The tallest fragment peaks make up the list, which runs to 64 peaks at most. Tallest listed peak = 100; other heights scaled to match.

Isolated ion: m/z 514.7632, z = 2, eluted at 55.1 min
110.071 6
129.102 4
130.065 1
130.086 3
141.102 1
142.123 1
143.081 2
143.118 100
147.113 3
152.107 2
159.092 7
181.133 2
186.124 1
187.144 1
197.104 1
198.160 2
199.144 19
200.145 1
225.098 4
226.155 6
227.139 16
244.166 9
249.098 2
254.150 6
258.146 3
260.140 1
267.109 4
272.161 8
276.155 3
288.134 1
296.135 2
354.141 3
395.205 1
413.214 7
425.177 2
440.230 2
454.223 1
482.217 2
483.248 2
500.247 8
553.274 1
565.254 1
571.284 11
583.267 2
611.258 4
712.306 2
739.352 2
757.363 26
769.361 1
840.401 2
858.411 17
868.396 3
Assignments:
m/z 147.11: y1 +K
m/z 276.16: y2 +E
m/z 413.21: y3 +H
m/z 500.25: y4 +S
m/z 571.28: y5 +A
m/z 757.36: y6 +W
m/z 858.41: y7 +T
m/z 272.16: b2 +(+57.02)-LT
m/z 129.10: y1-H2O
m/z 130.09: y1-NH3
m/z 258.15: y2-H2O
m/z 395.21: y3-H2O
m/z 553.27: y5-H2O
m/z 739.35: y6-H2O
m/z 840.40: y7-H2O
m/z 254.15: b2-H2O
m/z 440.23: b3-H2O
m/z 143.12: a1
m/z 244.17: a2
m/z 197.10: internal SH-CO
m/z 225.10: internal SH
m/z 249.10: internal HE-H2O
m/z 260.14: internal TW-CO
m/z 267.11: internal HE
m/z 288.13: internal TW
m/z 296.14: internal ASH
m/z 354.14: internal SHE
m/z 425.18: internal ASHE
m/z 482.22: internal WASH
m/z 110.07: immonium H
m/z 159.09: immonium W
Call: (+57.02)-LTWASHEK
How sure: 0.85
Monoisotopic mass: 1027.5087 Da
Backbone bonds with an ion: 7 of 7
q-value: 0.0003
Measured neutral mass: 1027.512 Da
Stretches of unproven order: none

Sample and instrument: The specimen is from Homo sapiens. Conditions of this sample: material: skin stratum corneum (tape strip); clinical group: actinic keratosis lesion. The protease here was trypsin. Instrument: Q Exactive, HCD.